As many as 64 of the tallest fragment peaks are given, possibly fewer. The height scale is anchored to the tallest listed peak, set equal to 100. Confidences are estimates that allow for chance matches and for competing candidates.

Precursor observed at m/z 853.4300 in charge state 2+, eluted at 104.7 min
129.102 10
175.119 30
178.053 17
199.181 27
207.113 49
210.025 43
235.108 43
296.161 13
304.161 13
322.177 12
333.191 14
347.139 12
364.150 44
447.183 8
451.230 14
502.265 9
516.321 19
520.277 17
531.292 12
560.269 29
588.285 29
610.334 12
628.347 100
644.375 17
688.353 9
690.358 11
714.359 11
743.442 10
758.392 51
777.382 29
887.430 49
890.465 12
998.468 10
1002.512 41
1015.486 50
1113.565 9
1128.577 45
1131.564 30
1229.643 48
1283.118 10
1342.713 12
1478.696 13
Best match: AYELTLQEGLHFER (confident)
Formula: C77H116N20O24; Intensity explained: 45%; Cleavages seen: 10 of 13; Protein match: Probable enoyl-CoA hydratase, mitochondrial (ech-6, P34559); Position in protein: 245-258; Taxon: Caenorhabditis elegans; Neutral mass: 1704.845 Da
Identified fragments:
175.119: y1
207.113: a2
235.108: b2
304.161: y2
364.150: b3
451.230: y3
560.269: b5-H2O
588.285: y4
758.392: y6
887.430: y7
998.468: y8-NH3
1015.486: y8
1128.577: y9
1342.713: y11

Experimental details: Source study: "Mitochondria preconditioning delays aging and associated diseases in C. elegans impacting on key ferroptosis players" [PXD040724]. The biological source of the sample is Caenorhabditis elegans. About 4000 worms per sample lysed with a TissueLyser II, in-solution tryptic digestion, micro-SPE clean-up, LC-MS/MS on a Q Exactive. Conditions of this sample: material: whole worms; extract: tryptic digest of worm lysate. Enzymatic digestion was performed using trypsin. The mass spectrometer used for acquisition was Q Exactive.